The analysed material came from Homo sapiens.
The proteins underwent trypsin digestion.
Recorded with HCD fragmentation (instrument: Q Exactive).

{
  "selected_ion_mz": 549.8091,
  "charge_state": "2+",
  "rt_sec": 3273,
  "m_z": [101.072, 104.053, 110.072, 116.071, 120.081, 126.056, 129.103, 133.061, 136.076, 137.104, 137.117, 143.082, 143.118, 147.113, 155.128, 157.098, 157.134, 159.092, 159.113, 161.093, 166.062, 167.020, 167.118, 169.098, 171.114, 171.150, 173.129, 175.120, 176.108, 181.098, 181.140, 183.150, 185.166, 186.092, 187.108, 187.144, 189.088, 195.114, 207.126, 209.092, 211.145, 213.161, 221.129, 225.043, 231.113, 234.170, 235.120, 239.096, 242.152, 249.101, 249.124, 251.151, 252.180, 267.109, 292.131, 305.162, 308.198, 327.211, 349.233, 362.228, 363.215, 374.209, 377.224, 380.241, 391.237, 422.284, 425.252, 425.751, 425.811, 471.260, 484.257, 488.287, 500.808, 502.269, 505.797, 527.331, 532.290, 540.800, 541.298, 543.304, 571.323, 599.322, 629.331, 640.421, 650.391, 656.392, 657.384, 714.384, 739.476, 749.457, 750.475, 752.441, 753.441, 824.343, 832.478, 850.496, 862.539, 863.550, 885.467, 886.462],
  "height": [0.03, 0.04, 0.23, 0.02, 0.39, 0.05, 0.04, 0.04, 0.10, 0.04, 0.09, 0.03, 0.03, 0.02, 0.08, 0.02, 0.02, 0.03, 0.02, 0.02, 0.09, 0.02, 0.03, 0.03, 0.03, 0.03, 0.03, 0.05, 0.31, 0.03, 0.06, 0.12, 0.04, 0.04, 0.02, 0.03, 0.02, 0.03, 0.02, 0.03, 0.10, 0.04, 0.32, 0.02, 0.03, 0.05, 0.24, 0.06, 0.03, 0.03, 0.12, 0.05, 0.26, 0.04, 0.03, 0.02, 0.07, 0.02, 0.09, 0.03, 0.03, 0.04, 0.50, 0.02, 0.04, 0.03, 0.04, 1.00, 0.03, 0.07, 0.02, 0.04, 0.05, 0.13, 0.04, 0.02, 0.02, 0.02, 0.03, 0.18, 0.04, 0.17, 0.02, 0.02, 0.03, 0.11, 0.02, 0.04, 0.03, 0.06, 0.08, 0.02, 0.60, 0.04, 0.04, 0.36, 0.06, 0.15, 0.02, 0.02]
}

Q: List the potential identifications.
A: FTPPIYQPK[Label:13C(6)15N(2)]
Assignment confidence: 99%

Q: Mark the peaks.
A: Q immonium 101.072; F immonium 120.081; Y immonium 136.076; y1-H2O 137.117; y1 155.128; int PP-CO 167.118; int PI-CO 183.150; int PP 195.114; int PI 211.145; a2 221.129; b2-H2O 231.113; y2-H2O 234.170; b2 249.124; y2 252.180; int YQ 292.131; int PPI 308.198; y3-H2O 362.228; y3-NH3 363.215; int PIY 374.209; y6++ 377.224; y3 380.241; y7++ 425.751; int PPIY 471.260; int PIYQ 502.269; prec-H2O++ 540.800; prec-NH3++ 541.298; y4 543.304; int PPIYQ 599.322; y5 656.392; y6 753.441; y7 850.496